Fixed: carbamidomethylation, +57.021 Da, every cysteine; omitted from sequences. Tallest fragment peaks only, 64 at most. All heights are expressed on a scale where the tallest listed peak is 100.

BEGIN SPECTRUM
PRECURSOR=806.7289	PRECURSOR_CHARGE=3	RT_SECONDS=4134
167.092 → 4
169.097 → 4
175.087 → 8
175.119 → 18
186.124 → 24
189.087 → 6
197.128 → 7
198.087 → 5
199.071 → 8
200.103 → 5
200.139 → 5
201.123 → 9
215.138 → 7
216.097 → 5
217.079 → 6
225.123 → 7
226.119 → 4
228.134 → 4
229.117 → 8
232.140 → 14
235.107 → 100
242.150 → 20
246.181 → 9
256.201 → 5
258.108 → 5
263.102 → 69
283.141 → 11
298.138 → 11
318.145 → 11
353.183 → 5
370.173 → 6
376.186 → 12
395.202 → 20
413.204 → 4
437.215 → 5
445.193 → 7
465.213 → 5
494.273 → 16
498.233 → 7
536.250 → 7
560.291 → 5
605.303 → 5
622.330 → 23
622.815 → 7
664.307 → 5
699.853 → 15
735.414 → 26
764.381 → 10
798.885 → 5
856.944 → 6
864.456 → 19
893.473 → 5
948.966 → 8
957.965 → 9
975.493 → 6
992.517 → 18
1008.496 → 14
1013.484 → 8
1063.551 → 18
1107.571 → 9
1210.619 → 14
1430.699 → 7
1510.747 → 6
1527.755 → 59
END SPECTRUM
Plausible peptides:
1) DFLQSDGKPGYFAQELQVYGR (confidence 0.99)
Chemical formula: C110H160N28O34
Monoisotopic mass: 2417.1652 Da
Error: -0.1 ppm
Intensity explained: 73%
Bonds covered: 16 of 20
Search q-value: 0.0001
Peak identities: 235.11 = a2+, 263.10 = b2+, 1527.76 = y13+, 735.41 = y6+, 186.12 = int(GK), 622.33 = y5+, 395.20 = y3+, 242.15 = int(LQ), 864.46 = y7+, 175.12 = y1+, 1063.55 = y9+, 992.52 = y8+, 494.27 = y4+, 1210.62 = y10+, 232.14 = y2+, 376.19 = b3+, 318.15 = int(PGY), 764.38 = y13++, 957.97 = y17++, 1013.48 = y18-NH3++, 948.97 = y17-H2O++, 1430.70 = y12+, 536.25 = int(PGYFA), 856.94 = y15++, 975.49 = y8-NH3+, 465.21 = int(PGYF), 200.10 = int(AQ), 198.09 = int(QS-H2O), 216.10 = int(QS), 664.31 = int(PGYFAQ), 258.11 = int(QE), 200.14 = int(QV-CO), 605.30 = y5-NH3+, 228.13 = int(QV)

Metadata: Sample source (organism): Escherichia coli. The proteins underwent trypsin digestion. The peptide ions were fragmented by HCD; the mass spectrometer was Q Exactive.